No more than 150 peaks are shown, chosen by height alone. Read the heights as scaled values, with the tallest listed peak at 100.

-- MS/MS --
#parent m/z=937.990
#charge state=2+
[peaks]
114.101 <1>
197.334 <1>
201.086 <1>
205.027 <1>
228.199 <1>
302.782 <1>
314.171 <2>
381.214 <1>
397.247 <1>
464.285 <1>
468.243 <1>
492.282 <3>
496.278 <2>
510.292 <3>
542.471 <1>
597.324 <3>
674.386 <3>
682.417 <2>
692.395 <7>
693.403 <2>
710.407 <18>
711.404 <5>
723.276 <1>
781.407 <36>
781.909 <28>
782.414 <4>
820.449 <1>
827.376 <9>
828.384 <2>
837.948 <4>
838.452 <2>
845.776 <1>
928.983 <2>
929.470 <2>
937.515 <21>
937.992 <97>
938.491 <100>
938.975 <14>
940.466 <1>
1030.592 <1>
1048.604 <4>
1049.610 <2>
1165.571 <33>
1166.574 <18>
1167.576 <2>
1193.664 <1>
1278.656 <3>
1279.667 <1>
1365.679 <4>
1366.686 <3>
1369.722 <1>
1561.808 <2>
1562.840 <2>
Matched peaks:
m/z 201.086: b2
m/z 314.171: b3
m/z 381.214: y3
m/z 397.247: internal LPVS
m/z 468.243: y4
m/z 492.282: b5-H2O
m/z 510.292: b5
m/z 597.324: b6
m/z 682.417: a7
m/z 692.395: b7-H2O
m/z 693.403: b7-H2O iso1
m/z 710.407: b7
m/z 711.404: b7 iso1
m/z 781.407: y14++
m/z 781.909: y14++ iso1
m/z 782.414: y14++ iso2
m/z 827.376: y7
m/z 828.384: y7 iso1
m/z 837.948: y15++
m/z 838.452: y15++ iso1
m/z 928.983: precursor-H2O++
m/z 929.470: precursor-NH3++
m/z 937.992: precursor++
m/z 938.491: precursor++ iso1
m/z 940.466: y8
m/z 1030.592: b10-H2O
m/z 1048.604: b10
m/z 1049.610: b10 iso1
m/z 1165.571: y10
m/z 1166.574: y10 iso1
m/z 1167.576: y10 iso2
m/z 1278.656: y11
m/z 1279.667: y11 iso1
m/z 1365.679: y12
m/z 1366.686: y12 iso1
m/z 1561.808: y14
Sequence: EALPVSLPQIPC[+45.9877]LSSFK
Probability: 99%
Mods: methylthio (MMTS) blocking on C12; Elemental formula: C85H139N19O24S2; Monoisotopic mass: 1873.9682 Da; Explained intensity: 89%; Protein match: Probable ATP-dependent RNA helicase DDX20 (DDX20, Q9UHI6); Location: 566-582; Order not shown by the fragments: E1-A2, P4-V5, P8-Q9, P11-L13, S15-K17

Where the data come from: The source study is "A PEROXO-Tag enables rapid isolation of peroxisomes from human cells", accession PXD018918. Organism of origin: Homo sapiens. Conditions of this sample: strain: HEK293T; material: whole-cell lysate; extract: none (whole-cell digest); pool: Control-PEROXO and HA-PEROXO cells combined, high pH fractionated. The digesting enzyme was trypsin. The spectra were recorded on Q Exactive HF-X.